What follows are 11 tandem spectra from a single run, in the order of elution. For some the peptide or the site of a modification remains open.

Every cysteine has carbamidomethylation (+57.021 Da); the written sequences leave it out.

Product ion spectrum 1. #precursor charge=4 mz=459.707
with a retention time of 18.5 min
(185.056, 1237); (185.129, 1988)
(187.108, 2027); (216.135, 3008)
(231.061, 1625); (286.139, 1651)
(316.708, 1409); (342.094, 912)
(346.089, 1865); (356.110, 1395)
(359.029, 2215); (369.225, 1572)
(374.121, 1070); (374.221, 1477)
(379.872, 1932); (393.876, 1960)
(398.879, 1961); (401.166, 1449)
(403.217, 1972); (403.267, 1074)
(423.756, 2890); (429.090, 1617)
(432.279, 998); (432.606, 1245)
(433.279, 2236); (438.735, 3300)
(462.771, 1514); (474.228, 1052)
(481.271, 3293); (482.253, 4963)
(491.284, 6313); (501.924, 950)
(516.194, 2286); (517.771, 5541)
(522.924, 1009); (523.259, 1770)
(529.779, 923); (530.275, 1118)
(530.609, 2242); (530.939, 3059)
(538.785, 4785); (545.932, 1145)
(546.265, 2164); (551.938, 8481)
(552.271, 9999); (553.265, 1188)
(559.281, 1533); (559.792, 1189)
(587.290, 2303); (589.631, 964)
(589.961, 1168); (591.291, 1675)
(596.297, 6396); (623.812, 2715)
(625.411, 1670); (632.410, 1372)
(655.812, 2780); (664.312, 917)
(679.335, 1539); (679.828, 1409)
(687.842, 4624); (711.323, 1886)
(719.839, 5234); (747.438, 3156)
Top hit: AAE(me)DDEDDDVDTKKQK (0.75); alternatively something unlisted (0.25)
Assigned peaks: [(286.139, "b3"), (316.708, "y5++"), (346.089, "internal-DDD"), (356.110, "internal-E(me)DD-H2O"), (374.121, "internal-E(me)DD"), (374.221, "y6++"), (401.166, "b4"), (403.267, "y3"), (423.756, "y7++"), (481.271, "y8++"), (516.194, "b5"), (529.779, "y9-H2O++"), (530.275, "y9-NH3++"), (538.785, "y9++"), (587.290, "y10-H2O++"), (596.297, "y10++"), (632.410, "y5"), (747.438, "y6")]

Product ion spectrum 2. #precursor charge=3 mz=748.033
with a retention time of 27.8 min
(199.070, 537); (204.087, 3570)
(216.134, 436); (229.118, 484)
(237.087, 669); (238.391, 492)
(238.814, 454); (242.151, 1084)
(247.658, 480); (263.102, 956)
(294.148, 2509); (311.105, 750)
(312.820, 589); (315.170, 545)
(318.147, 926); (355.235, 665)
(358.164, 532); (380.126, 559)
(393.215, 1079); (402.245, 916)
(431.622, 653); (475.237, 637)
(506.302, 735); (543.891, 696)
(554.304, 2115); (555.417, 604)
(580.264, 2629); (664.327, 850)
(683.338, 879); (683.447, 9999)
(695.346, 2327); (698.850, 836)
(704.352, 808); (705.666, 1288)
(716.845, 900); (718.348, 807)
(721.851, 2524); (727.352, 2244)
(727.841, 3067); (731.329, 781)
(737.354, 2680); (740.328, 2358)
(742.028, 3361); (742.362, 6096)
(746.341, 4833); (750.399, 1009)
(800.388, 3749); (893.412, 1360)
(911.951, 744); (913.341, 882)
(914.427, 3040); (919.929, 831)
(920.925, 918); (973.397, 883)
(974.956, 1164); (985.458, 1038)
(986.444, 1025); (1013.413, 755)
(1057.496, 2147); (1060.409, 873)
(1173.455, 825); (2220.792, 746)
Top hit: KFQGIKHECQAN(deam)GPEDLNR (0.45); alternatively KFQGIKHECQ(deam)ANGPEDLNR (0.20); alternatively something unlisted (0.35)
Assigned peaks (best match): [(402.245, "y3"), (664.327, "b11++"), (721.851, "b12++"), (742.028, "precursor-H2O+++"), (742.362, "precursor-NH3+++"), (800.388, "y7"), (919.929, "y16++"), (920.925, "b16++"), (974.956, "y17-H2O++"), (986.444, "y9"), (1057.496, "y18++")]

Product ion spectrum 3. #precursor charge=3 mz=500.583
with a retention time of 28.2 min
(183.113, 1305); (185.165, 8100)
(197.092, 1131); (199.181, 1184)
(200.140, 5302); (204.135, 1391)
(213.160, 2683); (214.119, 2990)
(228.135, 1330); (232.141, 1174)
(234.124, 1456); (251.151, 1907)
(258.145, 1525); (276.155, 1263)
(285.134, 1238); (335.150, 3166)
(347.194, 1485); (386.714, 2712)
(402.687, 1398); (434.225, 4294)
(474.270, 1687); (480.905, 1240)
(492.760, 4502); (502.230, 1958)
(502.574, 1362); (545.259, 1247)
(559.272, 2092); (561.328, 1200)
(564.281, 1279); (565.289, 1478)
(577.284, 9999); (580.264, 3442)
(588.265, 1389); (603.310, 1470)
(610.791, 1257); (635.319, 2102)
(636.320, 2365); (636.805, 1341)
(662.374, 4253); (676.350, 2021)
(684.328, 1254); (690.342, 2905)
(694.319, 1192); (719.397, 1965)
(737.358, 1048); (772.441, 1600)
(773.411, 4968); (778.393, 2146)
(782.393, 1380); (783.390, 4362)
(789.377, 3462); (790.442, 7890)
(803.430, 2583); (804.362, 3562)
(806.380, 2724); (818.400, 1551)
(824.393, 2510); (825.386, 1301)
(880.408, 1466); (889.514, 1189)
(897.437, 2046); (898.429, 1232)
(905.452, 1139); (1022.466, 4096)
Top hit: NIIHGSDSVE(me)SAEK (0.90)
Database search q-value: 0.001
From protein: Nucleoside diphosphate kinase A (NME1, P15531)
Residues: 115-128
Assigned peaks: [(200.140, "a2"), (228.135, "b2"), (258.145, "y2-H2O"), (276.155, "y2"), (347.194, "y3"), (434.225, "y4"), (559.272, "y5-H2O"), (577.284, "y5"), (580.264, "y11++"), (636.805, "y12++"), (676.350, "y6"), (737.358, "b7"), (806.380, "b8-H2O"), (824.393, "b8"), (905.452, "b9-H2O"), (1022.466, "y10")]

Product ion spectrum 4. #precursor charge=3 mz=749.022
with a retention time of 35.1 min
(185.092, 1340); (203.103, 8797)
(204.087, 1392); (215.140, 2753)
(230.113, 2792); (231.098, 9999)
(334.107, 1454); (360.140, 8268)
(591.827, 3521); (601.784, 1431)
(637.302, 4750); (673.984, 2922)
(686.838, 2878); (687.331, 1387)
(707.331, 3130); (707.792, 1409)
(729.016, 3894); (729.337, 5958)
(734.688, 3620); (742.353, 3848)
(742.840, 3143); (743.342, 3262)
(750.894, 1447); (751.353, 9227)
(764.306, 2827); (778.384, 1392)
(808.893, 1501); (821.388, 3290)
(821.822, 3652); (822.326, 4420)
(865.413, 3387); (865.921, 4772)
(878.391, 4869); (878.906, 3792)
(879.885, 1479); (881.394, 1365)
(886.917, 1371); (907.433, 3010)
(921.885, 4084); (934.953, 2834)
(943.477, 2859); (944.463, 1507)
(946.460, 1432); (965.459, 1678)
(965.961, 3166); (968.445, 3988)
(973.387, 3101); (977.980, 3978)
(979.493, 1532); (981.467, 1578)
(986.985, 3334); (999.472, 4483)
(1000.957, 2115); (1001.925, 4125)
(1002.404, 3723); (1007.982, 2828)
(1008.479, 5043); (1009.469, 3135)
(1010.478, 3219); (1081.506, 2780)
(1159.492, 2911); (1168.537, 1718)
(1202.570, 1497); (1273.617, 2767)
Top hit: TEELNR(cit)EVAGHTEQLQM(ox)SR (0.90)
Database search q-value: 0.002
From protein: Keratin, type I cytoskeletal 19 (KRT19, P08727)
Residues: 275-293
Assigned peaks: [(203.103, "a2"), (231.098, "b2"), (360.140, "b3"), (601.784, "y10++"), (637.302, "y11++"), (686.838, "y12++"), (742.353, "y13-H2O++"), (742.840, "y13-NH3++"), (743.342, "precursor-NH3+++"), (751.353, "y13++"), (778.384, "y6"), (821.388, "y14-NH3++"), (886.917, "y15++"), (907.433, "y7"), (934.953, "y16-NH3++"), (943.477, "y16++"), (999.472, "y17-NH3++"), (1007.982, "y17++"), (1008.479, "y8"), (1202.570, "y10"), (1273.617, "y11")]

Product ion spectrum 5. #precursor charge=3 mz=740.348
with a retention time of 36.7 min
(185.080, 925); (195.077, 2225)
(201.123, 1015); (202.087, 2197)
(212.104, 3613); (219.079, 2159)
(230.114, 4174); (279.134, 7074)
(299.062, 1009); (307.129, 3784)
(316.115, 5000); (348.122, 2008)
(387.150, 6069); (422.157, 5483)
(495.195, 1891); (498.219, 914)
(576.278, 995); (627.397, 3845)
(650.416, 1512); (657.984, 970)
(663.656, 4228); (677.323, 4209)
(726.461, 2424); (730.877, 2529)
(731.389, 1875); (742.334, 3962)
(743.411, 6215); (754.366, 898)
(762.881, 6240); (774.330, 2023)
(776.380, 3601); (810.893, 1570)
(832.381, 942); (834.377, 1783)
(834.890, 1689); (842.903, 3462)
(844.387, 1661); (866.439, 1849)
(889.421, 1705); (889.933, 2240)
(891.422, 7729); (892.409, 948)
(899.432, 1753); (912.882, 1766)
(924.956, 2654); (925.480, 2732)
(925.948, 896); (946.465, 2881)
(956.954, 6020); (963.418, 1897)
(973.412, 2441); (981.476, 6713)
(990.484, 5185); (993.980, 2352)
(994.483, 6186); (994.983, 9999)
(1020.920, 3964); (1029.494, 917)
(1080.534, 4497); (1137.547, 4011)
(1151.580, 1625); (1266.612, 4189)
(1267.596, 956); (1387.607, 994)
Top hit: YE(me)DICPSTHNM(ox)DVPNIKR (0.40); alternatively something unlisted (0.60)
Assigned peaks: [(279.134, "a2"), (307.129, "b2"), (422.157, "b3"), (627.397, "y5"), (726.461, "y6"), (754.366, "y13-NH3++"), (762.881, "y13++"), (834.377, "y14-NH3++"), (842.903, "y14++"), (899.432, "y15++"), (924.956, "y16-CH4SO++"), (956.954, "y16++")]

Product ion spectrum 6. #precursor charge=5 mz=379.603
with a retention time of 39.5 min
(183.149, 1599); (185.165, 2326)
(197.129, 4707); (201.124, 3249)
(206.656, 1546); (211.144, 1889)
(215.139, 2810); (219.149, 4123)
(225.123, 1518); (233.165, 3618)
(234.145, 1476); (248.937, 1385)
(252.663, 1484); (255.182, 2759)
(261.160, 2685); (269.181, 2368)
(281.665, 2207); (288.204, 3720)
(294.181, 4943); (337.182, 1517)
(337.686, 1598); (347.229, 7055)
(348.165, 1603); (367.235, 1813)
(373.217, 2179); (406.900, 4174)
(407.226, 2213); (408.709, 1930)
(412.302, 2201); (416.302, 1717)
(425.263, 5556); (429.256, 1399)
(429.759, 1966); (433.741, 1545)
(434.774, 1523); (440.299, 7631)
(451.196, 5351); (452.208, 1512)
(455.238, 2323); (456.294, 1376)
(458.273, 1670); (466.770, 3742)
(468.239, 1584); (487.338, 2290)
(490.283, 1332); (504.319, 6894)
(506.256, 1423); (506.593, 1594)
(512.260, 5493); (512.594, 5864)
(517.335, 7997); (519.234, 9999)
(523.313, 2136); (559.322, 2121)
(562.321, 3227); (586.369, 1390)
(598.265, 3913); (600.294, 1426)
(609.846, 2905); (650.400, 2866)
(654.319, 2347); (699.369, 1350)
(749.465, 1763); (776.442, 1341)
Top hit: IFVGGIKEDTE(me)EHHLR (0.10); alternatively LFVGGIKEDTE(me)EHHLR (0.10); alternatively IFVGGIKEDTEE(me)HHLR (0.10); alternatively something unlisted (0.70)
Assigned peaks (best match): [(233.165, "a2"), (261.160, "b2"), (281.665, "y4++"), (288.204, "y2"), (337.182, "y5-H2O++"), (408.709, "y6-H2O++"), (425.263, "y3"), (468.239, "y7++"), (512.260, "y13+++"), (512.594, "y13+++ isotope"), (562.321, "y4"), (654.319, "y10++")]

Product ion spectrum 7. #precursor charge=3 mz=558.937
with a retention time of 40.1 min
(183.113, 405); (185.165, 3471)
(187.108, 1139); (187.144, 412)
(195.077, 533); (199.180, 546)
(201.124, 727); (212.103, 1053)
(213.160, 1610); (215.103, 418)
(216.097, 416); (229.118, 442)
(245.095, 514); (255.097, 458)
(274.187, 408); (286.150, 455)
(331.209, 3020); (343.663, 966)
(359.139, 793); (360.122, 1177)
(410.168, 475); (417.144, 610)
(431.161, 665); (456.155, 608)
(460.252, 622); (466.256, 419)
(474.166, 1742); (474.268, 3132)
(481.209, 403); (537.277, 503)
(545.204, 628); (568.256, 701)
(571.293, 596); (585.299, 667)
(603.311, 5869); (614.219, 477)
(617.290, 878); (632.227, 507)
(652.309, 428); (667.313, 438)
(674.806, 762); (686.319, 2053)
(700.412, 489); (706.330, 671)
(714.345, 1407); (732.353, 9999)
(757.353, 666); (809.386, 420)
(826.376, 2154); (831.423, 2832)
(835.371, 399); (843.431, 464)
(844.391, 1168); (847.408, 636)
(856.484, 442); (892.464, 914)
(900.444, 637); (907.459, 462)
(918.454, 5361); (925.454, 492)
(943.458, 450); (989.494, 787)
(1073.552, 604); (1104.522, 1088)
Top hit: LVGGPM(ox)DASVEEE(me)GVR (0.70); alternatively LVGGPM(ox)DASVEE(me)EGVR (0.15)
From protein: Cystatin-C (CST3, P01034)
Residues: 35-50
Assigned peaks (best match): [(185.165, "a2"), (187.108, "internal-SV"), (201.124, "internal-VE-CO"), (212.103, "internal-GGP"), (213.160, "b2"), (229.118, "internal-VE"), (245.095, "internal-PM(ox)"), (274.187, "y2"), (331.209, "y3"), (359.139, "internal-GGPM(ox)"), (360.122, "internal-PM(ox)D"), (417.144, "internal-GPM(ox)D"), (431.161, "internal-PM(ox)DA"), (474.268, "y4"), (571.293, "b6"), (585.299, "y5-H2O"), (603.311, "y5"), (674.806, "y12++"), (686.319, "b7"), (714.345, "y6-H2O"), (732.353, "y6"), (757.353, "b8"), (826.376, "b9-H2O"), (831.423, "y7"), (844.391, "b9"), (900.444, "y8-H2O"), (918.454, "y8"), (925.454, "b10-H2O"), (943.458, "b10"), (989.494, "y9"), (1104.522, "y10")]

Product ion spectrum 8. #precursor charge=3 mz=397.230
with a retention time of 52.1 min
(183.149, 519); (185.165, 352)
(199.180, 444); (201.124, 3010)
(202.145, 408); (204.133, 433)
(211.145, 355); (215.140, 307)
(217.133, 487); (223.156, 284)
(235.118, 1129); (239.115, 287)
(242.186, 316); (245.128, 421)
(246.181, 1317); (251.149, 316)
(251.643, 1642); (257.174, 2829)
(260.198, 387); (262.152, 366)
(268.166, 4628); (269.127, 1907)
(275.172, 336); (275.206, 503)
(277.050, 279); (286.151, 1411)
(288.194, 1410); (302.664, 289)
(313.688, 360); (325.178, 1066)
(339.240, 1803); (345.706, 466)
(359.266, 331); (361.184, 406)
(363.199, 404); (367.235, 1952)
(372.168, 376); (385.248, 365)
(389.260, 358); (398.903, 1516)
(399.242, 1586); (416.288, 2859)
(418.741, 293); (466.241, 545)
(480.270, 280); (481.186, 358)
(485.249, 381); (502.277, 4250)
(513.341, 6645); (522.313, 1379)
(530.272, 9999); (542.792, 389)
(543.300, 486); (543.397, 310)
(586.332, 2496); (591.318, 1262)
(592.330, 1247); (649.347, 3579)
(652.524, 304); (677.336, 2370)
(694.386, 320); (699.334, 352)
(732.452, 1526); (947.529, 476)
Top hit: no reliable match

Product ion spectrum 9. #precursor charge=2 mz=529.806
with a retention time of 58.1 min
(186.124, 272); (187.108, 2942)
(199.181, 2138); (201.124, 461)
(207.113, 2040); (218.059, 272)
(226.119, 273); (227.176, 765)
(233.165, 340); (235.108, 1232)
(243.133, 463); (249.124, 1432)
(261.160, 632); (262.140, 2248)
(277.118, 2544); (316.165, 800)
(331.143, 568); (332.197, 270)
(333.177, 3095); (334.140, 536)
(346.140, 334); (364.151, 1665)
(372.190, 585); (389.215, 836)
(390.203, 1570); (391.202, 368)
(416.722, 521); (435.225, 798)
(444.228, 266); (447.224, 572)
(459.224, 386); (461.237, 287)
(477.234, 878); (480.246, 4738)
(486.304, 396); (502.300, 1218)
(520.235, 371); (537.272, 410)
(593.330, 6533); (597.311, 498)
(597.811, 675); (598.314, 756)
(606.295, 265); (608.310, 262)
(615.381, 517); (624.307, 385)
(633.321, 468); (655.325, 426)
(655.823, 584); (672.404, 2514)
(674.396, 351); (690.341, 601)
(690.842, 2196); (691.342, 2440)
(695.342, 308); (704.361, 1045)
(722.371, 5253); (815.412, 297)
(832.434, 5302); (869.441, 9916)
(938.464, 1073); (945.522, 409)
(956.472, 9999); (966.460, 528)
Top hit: LLCGLLAE(me)R (0.85); alternatively something unlisted (0.15)
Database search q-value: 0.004
From protein: Macrophage migration inhibitory factor (MIF, P14174)
Residues: 79-87
Assigned peaks: [(199.181, "a2"), (227.176, "b2"), (372.190, "y3-NH3"), (389.215, "y3"), (416.722, "y7++"), (444.228, "b4"), (502.300, "y4"), (615.381, "y5"), (672.404, "y6"), (815.412, "y7-NH3"), (832.434, "y7"), (945.522, "y8")]

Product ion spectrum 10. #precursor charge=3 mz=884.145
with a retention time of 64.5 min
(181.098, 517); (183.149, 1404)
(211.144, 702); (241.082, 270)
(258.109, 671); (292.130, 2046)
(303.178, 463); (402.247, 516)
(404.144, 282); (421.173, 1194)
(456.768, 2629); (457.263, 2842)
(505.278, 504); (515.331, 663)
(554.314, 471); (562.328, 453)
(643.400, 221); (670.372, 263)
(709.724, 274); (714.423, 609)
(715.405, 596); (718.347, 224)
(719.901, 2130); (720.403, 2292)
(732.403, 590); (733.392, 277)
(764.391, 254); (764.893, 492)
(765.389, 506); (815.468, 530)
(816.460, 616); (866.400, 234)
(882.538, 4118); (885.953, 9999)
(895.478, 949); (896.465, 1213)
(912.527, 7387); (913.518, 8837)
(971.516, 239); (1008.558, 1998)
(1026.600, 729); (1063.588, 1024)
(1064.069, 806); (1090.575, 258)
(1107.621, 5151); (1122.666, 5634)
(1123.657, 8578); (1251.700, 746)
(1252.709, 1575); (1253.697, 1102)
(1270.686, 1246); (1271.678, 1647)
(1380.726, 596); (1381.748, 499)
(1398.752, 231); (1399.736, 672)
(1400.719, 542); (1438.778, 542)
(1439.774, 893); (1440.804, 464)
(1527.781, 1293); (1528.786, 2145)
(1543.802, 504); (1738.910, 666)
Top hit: KLAQQYYLVYQEPIPTAQ(deam)LVQR (0.45); alternatively KLAQQYYLVYQ(deam)EPIPTAQLVQR (0.05); alternatively something unlisted (0.50)
Assigned peaks (best match): [(183.149, "internal-PI-CO"), (211.144, "internal-PI"), (258.109, "internal-QE"), (292.130, "internal-QY"), (303.178, "y2"), (402.247, "y3"), (421.173, "internal-YQE"), (457.263, "y8++"), (505.278, "y9-NH3++"), (515.331, "y4"), (554.314, "b9++"), (562.328, "y10++"), (715.405, "y6"), (732.403, "b6"), (764.391, "b12++"), (816.460, "y7"), (895.478, "b7"), (913.518, "y8"), (1008.558, "b8"), (1026.600, "y9"), (1090.575, "b9-NH3"), (1107.621, "b9"), (1123.657, "y10"), (1252.709, "y11"), (1270.686, "b10"), (1380.726, "y12"), (1398.752, "b11"), (1527.781, "b12"), (1528.786, "b12 isotope"), (1543.802, "y13"), (1738.910, "y15-NH3")]

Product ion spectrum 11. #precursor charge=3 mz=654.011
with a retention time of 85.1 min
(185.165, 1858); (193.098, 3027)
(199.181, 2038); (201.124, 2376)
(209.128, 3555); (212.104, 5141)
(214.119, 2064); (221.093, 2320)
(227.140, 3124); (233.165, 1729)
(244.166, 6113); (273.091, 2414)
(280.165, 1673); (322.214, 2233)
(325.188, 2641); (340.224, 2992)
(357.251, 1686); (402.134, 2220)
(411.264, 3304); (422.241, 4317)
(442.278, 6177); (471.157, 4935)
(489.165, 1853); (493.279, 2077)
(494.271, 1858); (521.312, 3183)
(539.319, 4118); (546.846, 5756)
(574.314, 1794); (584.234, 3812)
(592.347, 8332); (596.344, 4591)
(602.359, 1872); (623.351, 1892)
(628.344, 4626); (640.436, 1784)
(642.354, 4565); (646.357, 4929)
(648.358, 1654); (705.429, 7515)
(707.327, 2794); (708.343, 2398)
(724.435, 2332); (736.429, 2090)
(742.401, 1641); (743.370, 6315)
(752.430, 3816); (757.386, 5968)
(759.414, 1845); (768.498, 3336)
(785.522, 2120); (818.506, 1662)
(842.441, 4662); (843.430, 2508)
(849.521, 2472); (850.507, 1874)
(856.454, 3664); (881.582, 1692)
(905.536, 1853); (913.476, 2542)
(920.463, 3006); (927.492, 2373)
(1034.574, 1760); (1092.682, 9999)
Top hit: none found

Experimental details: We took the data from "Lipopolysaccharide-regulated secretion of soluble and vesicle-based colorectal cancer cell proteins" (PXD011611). Source species: Homo sapiens. Six colorectal cancer cell lines were exposed to lipopolysaccharide or left untreated to mimic perioperative bacterial product exposure. Their secretomes were split into soluble and extracellular vesicle fractions and profiled by label-free proteomics. Recorded for this sample: health: colorectal cancer. Cleavage enzyme: trypsin. Instrument: Q Exactive (fragmentation by HCD).